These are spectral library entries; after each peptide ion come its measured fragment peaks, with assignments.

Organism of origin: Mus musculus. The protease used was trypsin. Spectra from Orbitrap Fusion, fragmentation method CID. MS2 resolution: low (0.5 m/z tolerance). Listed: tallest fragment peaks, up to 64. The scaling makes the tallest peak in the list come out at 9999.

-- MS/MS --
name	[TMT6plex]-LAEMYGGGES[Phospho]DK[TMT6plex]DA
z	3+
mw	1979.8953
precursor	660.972
idx;m/z;相対強度;帰属
1;374.0;236;
2;448.1;298;
3;461.7;187;
4;471.1;410;
5;473.3;1339;
6;474.3;456;
7;476.4;424;
8;480.9;1111;
9;490.0;733;
10;500.3;278;
11;505.1;220;
12;513.4;453;
13;515.8;407;
14;528.2;334;
15;528.9;215;
16;543.4;336;b3
17;544.3;768;
18;560.4;517;
19;562.3;275;y3
20;564.3;201;
21;569.6;1307;b9^2+
22;572.9;835;y9^2+
23;587.3;464;
24;593.1;1617;
25;594.2;240;
26;598.9;1776;
27;603.8;421;
28;609.3;344;
29;610.1;207;
30;612.3;290;
31;622.6;1322;
32;625.2;333;
33;625.9;432;
34;628.7;9999;p-98^3+
35;630.9;191;
36;631.6;3466;
37;632.7;238;
38;637.1;200;
39;640.3;282;
40;645.9;259;
41;648.4;215;
42;649.2;468;
43;652.8;419;
44;654.4;247;
45;674.4;422;b4
46;675.5;187;b4 isotope
47;677.3;276;y4
48;718.3;221;
49;755.1;378;
50;832.2;372;
51;833.2;1893;
52;837.5;947;b5
53;838.4;418;b5 isotope
54;839.4;219;
55;844.6;204;
56;845.3;206;
57;888.8;685;
58;889.6;1136;
59;894.4;345;b6
60;895.5;302;
61;951.5;253;b7
62;952.4;327;
63;978.6;531;
64;979.6;220;
Assignment confidence: high, 99%